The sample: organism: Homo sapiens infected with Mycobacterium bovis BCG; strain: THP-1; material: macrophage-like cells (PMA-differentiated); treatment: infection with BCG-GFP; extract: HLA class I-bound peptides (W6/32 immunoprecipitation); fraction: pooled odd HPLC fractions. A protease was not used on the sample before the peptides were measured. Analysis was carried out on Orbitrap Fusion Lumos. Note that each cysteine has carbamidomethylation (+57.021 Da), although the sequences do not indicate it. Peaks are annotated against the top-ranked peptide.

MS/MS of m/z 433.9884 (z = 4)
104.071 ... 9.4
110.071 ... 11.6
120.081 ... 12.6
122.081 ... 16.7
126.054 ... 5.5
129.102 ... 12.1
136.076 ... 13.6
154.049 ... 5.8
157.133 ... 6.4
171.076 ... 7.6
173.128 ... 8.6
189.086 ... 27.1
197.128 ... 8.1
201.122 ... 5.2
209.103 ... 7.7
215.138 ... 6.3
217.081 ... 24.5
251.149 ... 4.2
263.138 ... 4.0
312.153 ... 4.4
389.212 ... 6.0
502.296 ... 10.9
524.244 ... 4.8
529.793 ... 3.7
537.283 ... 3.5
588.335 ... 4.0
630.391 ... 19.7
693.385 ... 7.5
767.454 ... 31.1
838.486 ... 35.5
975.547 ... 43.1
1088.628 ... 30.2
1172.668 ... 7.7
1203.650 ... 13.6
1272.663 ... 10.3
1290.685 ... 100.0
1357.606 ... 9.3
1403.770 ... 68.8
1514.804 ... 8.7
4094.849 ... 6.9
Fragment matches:
1290.685 y11
1403.770 y12
975.547 y8
838.486 y7
767.454 y6
1088.628 y9
189.086 int(SE-CO)
217.081 int(SE)
630.391 y5
1203.650 y10
110.071 H immonium
502.296 y4
1514.804 y13-H2O
173.128 a2
209.103 int(HA)
693.385 y12-H2O++
389.212 y3
201.122 b2
312.153 b3-H2O
251.149 int(LH)
Match: LSELSDLHAHKLRVD (0.99)
Calculated monoisotopic mass: 1731.9268 Da; Matched intensity: 75%; Bond coverage: 11 of 14; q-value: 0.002; Protein: Hemoglobin subunit alpha (HBA, P01966); Stretches of unproven order: L1-S2, R13-D15